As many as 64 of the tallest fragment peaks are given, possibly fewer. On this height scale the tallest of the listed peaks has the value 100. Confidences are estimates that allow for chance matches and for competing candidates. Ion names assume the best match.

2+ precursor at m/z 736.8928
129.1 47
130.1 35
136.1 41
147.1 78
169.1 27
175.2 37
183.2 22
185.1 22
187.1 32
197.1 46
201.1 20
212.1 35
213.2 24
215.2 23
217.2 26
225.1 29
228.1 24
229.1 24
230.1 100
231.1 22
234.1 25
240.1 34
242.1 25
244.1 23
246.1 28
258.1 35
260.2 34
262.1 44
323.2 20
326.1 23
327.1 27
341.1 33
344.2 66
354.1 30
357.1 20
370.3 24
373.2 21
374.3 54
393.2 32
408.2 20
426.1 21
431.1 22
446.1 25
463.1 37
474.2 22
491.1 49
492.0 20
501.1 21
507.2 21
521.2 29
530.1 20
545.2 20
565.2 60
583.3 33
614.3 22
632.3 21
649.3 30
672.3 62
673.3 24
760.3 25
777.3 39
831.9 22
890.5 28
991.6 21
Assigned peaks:
147.1,y1
565.2,b5-H2O
374.3,y3
129.1,y1-H2O
197.1,a2
777.3,y6
260.2,y2
583.3,b5
354.1,b3
649.3,y5
225.1,b2
521.2,y4
890.5,y7
242.1,y2-H2O
326.1,a3
991.6,y8
632.3,y5-NH3
Best match: (-17.03)-QLEQTLQQFNIK - 99%
Modified residues: ammonia loss on the N-terminus
Molecular formula: C66H105N17O21
Calculated mass: 1471.7671 Da
Mass error: +2.7 ppm
Source protein: Arfaptin-2 (Arfip2, Q8K221)
Position in protein: 315-326
Taxon: Mus musculus
Observed mass: 1471.771 Da
Order not fixed by the main ion series: Q1-L2

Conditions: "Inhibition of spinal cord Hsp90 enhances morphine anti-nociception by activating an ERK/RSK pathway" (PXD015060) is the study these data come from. Species sampled: Mus musculus. Conditions of this sample: material: spinal cord lysate; extract: SDS-PAGE gel slice, in-gel trypsin digest. Instrument: Orbitrap Fusion Lumos. Fragments were measured at unit resolution, so match them within 0.5 m/z.